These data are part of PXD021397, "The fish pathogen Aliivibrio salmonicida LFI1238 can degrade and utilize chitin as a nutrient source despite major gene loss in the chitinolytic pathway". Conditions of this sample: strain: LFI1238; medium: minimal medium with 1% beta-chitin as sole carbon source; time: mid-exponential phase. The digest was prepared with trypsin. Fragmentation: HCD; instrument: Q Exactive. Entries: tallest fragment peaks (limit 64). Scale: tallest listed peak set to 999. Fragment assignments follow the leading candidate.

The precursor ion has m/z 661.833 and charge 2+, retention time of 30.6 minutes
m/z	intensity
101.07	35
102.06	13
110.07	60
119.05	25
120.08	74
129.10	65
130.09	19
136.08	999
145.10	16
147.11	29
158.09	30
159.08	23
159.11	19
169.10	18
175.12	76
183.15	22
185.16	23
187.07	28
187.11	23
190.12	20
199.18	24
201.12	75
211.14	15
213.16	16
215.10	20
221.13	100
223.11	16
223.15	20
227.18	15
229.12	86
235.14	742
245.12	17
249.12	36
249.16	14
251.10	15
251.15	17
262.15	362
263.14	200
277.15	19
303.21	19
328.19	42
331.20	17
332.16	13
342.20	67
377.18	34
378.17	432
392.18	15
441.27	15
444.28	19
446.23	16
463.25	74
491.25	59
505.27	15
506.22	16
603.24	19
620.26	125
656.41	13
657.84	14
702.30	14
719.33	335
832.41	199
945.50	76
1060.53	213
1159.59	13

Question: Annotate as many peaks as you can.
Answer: E immonium (102.06) | Y immonium (136.08) | y1-NH3 (158.09) | y1 (175.12) | internal IV-CO (185.16) | internal VD-CO (187.11) | internal LI-CO (199.18) | internal DL-CO (201.12) | internal IV (213.16) | internal VD (215.10) | internal LI (227.18) | internal DL (229.12) | a2 (235.14) | y2 (262.15) | b2 (263.14) | internal VDL (328.19) | internal DLI (342.20) | y3 (377.18) | b3 (378.17) | internal VDLI (441.27) | a4 (463.25) | b4 (491.25) | y4 (506.22) | y5-NH3 (603.24) | y5 (620.26) | y6-NH3 (702.30) | y6 (719.33) | y7 (832.41) | y8 (945.50) | y9 (1060.53) | y10 (1159.59)

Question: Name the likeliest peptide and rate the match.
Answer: {"YVDLIVNEDSR": "99%"}

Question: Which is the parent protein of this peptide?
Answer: Lysine--tRNA ligase (lysS, B6EMX2), residues 161 to 171.

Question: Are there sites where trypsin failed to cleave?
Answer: None present.

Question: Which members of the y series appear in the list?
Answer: y1, y2, y3, y4, y5, y6, y7, y8, y9 and y10.